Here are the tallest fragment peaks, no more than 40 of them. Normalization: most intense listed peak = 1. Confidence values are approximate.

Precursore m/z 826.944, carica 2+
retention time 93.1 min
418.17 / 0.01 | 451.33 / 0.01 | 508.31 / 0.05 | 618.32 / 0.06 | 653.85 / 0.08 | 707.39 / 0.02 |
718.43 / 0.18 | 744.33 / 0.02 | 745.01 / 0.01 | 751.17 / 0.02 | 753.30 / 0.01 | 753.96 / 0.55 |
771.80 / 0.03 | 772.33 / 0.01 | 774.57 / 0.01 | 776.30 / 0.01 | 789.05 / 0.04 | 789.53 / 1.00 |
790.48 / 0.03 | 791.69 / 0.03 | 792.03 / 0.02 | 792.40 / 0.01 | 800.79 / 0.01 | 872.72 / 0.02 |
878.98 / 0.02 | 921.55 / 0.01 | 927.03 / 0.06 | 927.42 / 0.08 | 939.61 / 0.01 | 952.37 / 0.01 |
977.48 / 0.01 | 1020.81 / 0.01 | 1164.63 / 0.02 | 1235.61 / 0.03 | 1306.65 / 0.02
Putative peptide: (+304.21)-LAAFITDQAAEAAG
Match confidence: very likely
Modifications: a TMTpro tag on the N-terminus; Molecular formula: C67[13C]7H118N16[15N]2O24; Monoisotopic mass: 1651.8742 Da; Bonds covered: 5 of 13; Species: Streptomyces formicae; Measured neutral mass: 1651.873 Da
Annotation: {"b4": 707.39, "b6": 921.55, "b8": 1164.63, "b10": 1306.65, "b11^2": 718.43}

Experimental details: The biological material was derived from Streptomyces formicae. Sample conditions: material: whole-cell biomass; medium: SFM agar; time: 5 days growth. The peptides come from proteins digested with trypsin. Instrument: Orbitrap Eclipse (fragmentation by CID). Expect fragment mass errors of up to 0.5 m/z.